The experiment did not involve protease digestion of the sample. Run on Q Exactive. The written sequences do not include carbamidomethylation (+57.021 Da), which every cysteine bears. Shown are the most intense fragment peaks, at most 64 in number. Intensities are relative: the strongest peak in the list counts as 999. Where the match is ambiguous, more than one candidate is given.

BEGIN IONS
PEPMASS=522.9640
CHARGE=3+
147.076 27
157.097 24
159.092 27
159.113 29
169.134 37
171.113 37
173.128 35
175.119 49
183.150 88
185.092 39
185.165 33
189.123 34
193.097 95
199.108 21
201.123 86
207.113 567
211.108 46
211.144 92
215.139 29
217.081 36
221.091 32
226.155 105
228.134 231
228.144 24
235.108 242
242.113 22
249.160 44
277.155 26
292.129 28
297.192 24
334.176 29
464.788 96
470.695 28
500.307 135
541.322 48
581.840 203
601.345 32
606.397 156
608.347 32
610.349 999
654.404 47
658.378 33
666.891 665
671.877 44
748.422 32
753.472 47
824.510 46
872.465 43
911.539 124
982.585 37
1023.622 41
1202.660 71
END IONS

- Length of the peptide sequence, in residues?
  14 residues long.

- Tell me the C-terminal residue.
  That is arginine (R).

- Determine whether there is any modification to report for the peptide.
  No reportable modification.

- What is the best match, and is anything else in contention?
  AYLGYASAVILRNR (confidence 99%)

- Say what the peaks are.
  [(610.349, "y11++"), (666.891, "y12++"), (207.113, "a2"), (235.108, "b2"), (581.840, "y10++"), (500.307, "y9++"), (911.539, "y8-NH3"), (464.788, "y8++"), (193.097, "int. GY-CO"), (1202.660, "y11-NH3"), (175.119, "y1"), (541.322, "y4-NH3"), (753.472, "y6-NH3"), (654.404, "y5-NH3"), (824.510, "y7-NH3"), (249.160, "int. YL-CO"), (982.585, "y9-NH3"), (171.113, "int. LG"), (658.378, "y12-NH3++"), (221.091, "int. GY"), (748.422, "y13++"), (601.345, "y11-H2O++"), (334.176, "int. YLG"), (292.129, "int. GYA"), (277.155, "int. YL")]

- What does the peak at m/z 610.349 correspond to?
  The identity of the m/z 610.349 peak is y11++: the last 11 residues (GYASAVILRNR), charge 2+.

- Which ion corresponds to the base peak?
  The annotation at m/z 610.349 is y11++, which stands for the last 11 residues (GYASAVILRNR), charge 2+.